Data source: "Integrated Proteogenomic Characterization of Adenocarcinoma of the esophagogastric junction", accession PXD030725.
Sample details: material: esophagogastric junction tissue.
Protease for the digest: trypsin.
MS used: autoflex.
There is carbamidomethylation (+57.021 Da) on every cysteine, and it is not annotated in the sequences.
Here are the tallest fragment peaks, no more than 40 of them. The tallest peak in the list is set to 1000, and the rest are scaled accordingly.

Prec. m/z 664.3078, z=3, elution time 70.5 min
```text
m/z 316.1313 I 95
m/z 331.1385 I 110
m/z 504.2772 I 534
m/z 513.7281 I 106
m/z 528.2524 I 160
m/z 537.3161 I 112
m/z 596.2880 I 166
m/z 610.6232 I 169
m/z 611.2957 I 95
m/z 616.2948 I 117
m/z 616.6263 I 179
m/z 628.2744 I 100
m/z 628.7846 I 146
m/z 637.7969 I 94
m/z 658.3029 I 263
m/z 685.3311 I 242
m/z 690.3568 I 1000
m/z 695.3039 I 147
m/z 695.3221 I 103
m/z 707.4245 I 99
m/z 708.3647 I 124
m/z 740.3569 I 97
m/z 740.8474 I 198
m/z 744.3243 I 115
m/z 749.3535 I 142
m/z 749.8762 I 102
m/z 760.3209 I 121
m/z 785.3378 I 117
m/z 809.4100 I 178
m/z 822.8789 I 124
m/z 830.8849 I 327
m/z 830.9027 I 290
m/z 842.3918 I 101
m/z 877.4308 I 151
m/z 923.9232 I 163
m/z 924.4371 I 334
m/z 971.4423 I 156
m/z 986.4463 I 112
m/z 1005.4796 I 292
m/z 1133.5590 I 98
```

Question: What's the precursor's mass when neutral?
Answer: That works out to 1989.902 Da: (m/z − 1.00728) × 3.

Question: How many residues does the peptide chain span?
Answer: Its length is 15 residues.

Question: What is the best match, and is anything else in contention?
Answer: GSWYQHVQEWWELSR
Confidence in the match: very strong, 99%

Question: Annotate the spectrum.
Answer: y5 at 690.3568 | y4 at 504.2772 | y7 at 1005.4796 | y12++ at 830.9027 | p-H2O+++ at 658.3029 | y10++ at 685.3311 | y11-NH3++ at 740.8474 | y13+++ iso1 at 616.6263 | y13++ at 923.9232 | int. YQHV at 528.2524 | y11++ at 749.3535 | y13+++ at 616.2948 | b11++ at 744.3243 | b8 at 986.4463 | b3 at 331.1385 | y8 at 1133.5590 | y11-H2O++ at 740.3569 | int. EW at 316.1313